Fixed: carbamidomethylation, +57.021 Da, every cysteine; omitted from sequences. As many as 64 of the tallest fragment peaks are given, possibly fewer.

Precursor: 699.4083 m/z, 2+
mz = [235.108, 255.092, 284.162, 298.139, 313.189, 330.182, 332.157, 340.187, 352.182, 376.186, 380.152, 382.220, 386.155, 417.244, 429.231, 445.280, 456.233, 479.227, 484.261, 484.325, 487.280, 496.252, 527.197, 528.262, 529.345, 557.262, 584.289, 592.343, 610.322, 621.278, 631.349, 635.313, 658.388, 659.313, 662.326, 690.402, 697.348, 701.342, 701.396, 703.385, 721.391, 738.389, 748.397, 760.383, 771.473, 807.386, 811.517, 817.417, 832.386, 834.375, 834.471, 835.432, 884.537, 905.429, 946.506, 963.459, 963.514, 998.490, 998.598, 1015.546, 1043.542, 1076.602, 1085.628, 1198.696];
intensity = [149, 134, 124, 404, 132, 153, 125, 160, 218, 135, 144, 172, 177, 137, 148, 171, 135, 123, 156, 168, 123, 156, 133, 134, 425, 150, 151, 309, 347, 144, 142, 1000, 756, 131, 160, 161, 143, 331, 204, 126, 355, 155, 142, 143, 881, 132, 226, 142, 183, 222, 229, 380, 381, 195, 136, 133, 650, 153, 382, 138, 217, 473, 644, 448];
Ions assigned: 529.345: y5, 658.388: y6, 771.473: y7, 998.598: y9, 1085.628: y10, 313.189: b3, 496.252: b5-H2O, 610.322: b6-NH3, 690.402: prec-H2O^2
Call: QALSNLIEGALLR
Match confidence: 0.99
PTMs: none
Monoisotopic mass: 1396.8038 Da
Share of listed intensity explained: 25%
Measured neutral mass: 1396.802 Da
Residues whose order the peaks leave open: Q1-L3, N5-L6, G9-R13

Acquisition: The sample material stems from Arabidopsis thaliana. Experimental condition: extract: IgG bead affinity purification, in-gel tryptic digest. The peptides come from proteins digested with trypsin. Mass spectrometer used: maXis.